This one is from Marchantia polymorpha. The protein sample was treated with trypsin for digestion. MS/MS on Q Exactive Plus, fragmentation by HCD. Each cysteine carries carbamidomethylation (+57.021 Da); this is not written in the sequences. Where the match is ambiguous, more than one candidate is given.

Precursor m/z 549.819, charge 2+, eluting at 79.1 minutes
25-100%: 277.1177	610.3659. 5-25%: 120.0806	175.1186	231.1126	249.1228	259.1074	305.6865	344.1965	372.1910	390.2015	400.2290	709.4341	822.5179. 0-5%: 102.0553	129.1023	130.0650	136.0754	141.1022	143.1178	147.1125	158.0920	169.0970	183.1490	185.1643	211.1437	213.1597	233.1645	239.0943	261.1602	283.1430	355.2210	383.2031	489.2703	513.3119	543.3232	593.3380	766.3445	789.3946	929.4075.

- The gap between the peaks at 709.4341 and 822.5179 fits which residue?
  Gap of 113.0838 observed, consistent with residue mass 113.0841 for leucine or isoleucine (L/I).

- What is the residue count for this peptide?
  Residue count: 9.

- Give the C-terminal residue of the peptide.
  Arginine, symbol R.

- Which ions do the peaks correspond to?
  a1+ = 102.0553, Imm-F = 120.0806, y1-NH3+ = 158.0920, y1+ = 175.1186, internal PL-CO = 183.1490, internal IV-CO = 185.1643, internal PL = 211.1437, internal IV = 213.1597, internal FI-CO = 233.1645, a2+ = 249.1228, b2-H2O+ = 259.1074, internal FI = 261.1602, b2+ = 277.1177, y5++ = 305.6865, y6++ = 355.2210, b3-H2O+ = 372.1910, y3-NH3+ = 383.2031, b3+ = 390.2015, y3+ = 400.2290, b4+ = 489.2703, y4+ = 513.3119, y5-NH3+ = 593.3380, y5+ = 610.3659, y6+ = 709.4341, y7+ = 822.5179

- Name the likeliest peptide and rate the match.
  EFIVPLPQR (near certain, 99%)

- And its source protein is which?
  L-ascorbate oxidase (Mp_5g07740, A0AAF6BG05), residues 350 to 358 (shared; other genes: 2).

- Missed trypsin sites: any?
  No missed sites.

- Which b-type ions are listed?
  b2, b3 and b4.